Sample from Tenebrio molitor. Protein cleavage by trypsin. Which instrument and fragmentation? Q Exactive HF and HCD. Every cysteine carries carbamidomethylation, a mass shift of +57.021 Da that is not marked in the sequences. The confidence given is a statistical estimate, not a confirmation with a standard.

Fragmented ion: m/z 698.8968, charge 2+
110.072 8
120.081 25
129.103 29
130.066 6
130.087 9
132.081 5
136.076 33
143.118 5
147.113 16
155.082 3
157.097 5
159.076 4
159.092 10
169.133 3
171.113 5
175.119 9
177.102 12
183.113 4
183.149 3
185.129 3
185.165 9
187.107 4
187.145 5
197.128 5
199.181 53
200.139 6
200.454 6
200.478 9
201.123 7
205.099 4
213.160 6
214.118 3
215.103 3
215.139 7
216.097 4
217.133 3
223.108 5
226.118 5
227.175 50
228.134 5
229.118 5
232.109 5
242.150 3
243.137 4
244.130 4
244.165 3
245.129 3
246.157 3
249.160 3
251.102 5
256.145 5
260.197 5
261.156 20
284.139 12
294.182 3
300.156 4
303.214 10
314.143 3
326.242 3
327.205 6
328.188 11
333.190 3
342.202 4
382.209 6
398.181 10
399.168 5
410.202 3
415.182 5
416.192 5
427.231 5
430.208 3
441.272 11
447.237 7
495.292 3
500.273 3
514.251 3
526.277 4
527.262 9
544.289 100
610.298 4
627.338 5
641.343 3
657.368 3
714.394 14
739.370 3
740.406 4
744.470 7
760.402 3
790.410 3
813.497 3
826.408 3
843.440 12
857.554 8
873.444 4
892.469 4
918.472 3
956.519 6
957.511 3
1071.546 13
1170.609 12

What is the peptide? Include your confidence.
ILVDIEGIPWNK
Estimated confidence: very strong, 99%
Alternative assignments: -

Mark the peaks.
129.103 y1-H2O, 130.087 y1-NH3, 143.118 int(GI-CO), 147.113 y1, 159.092 imm. W, 171.113 int(GI), 185.165 int(LV-CO), 187.107 int(VD-CO), 199.181 a2, 201.123 int(DI-CO), 213.160 int(LV), 215.103 int(VD), 227.175 b2, 229.118 int(DI), 244.130 y2-NH3, 256.145 int(PW-CO), 261.156 y2, 284.139 int(PW), 300.156 int(IEG), 326.242 b3, 328.188 int(LVD), 398.181 int(PWN), 415.182 int(DIEG), 430.208 y3-NH3, 441.272 b4, 447.237 y3, 526.277 y4-H2O, 527.262 y4-NH3, 544.289 y4, 657.368 y5, 714.394 y6, 826.408 y7-NH3, 843.440 y7, 956.519 y8, 1071.546 y9, 1170.609 y10

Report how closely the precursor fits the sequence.
Calculated m/z: 698.8954; error: +2.0 ppm.